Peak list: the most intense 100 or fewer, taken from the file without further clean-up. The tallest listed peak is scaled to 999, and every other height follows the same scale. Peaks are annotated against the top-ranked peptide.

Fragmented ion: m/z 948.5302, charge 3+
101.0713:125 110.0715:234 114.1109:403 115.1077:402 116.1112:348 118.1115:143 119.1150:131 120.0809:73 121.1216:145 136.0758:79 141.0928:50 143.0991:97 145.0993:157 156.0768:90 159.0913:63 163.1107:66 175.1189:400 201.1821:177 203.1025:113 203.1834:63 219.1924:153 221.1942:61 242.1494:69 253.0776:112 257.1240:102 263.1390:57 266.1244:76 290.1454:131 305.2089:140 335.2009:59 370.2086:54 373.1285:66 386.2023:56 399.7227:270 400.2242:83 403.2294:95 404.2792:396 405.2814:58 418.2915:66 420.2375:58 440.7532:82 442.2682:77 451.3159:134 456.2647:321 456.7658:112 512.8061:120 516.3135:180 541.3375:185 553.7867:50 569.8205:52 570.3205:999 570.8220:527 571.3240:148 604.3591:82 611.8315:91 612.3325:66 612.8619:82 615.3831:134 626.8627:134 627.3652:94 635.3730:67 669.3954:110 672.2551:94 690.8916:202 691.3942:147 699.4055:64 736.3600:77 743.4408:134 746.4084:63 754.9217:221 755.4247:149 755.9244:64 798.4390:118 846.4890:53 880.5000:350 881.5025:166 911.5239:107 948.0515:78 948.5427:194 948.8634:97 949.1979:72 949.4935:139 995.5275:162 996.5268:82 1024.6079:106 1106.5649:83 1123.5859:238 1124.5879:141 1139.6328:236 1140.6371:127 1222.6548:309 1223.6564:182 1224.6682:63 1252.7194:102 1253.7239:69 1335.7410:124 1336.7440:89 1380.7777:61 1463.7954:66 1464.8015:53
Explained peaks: b7^2+ at 570.32 | b7^2+ 13C at 570.82 | reporter at 114.11 | reporter at 115.11 | y1 at 175.12 | b1 at 404.28 | y7 at 880.50 | reporter at 116.11 | b5^2+ at 456.26 | y10 at 1222.65 | b4^2+ at 399.72 | y9 at 1123.59 | b7 at 1139.63 | immonium H at 110.07 | b10^2+ at 754.92 | b9^2+ at 690.89 | b2 at 541.34 | y10 13C at 1223.66 | y4 at 516.31 | y7 13C at 881.50 | y8 at 995.53 | b10^2+ 13C at 755.42 | b7^2+ 13C2 at 571.32 | b9^2+ 13C at 691.39 | reporter at 121.12 | reporter at 118.11 | y9 13C at 1124.59 | y5 at 615.38 | y6 at 743.44 | b8^2+ at 626.86 | y2 at 290.15 | reporter at 119.12 | b7 13C at 1140.64 | immonium Q at 101.07 | y11 at 1335.74 | b6^2+ at 512.81 | b4 at 798.44 | b5^2+ 13C at 456.77 | b3 at 669.40 | b5 at 911.52 | b6 at 1024.61 | b8 at 1252.72 | int QQ at 257.12 | y3 at 403.23 | b8^2+ 13C at 627.37 | y10^2+ at 611.83 | y11 13C at 1336.74 | b4^2+ 13C at 400.22 | y9-NH3 at 1106.56 | y7^2+ at 440.75 | y8 13C at 996.53 | int HQ at 266.12 | b8 13C at 1253.72 | int IQ at 242.15 | y10^2+ 13C at 612.33 | y12 at 1463.80 | b10^2+ 13C2 at 755.92 | b10-NH3^2+ at 746.41 | y10 13C2 at 1224.67 | b9 at 1380.78 | b3^2+ at 335.20 | b1 13C at 405.28 | y3-NH3 at 386.20 | int IQQ at 370.21 | y12 13C at 1464.80 | y9-NH3^2+ at 553.79
Leading candidate: [iTRAQ8plex]-VHQELLDIQQIVQDHQVLIDR, 0.99
Formula: C118[13C]7H207N36[15N]O38
Precursor error: +2.8 ppm
Matched intensity: 78%
Backbone bonds with an ion: 20 of 20
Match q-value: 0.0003
Protein: Dystonin (C7M84_001424, A0A423TTR8)
Position in protein: 302-322
Neutral mass: 2842.569 Da
Stretches of unproven order: none

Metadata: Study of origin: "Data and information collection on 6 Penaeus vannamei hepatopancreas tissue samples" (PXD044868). The sample comes from Penaeus vannamei. Sample details: material: hepatopancreas; treatment: white spot syndrome virus infection; time: 12 h post infection. Peptides were produced with trypsin as the protease. Instrument | Q Exactive HF.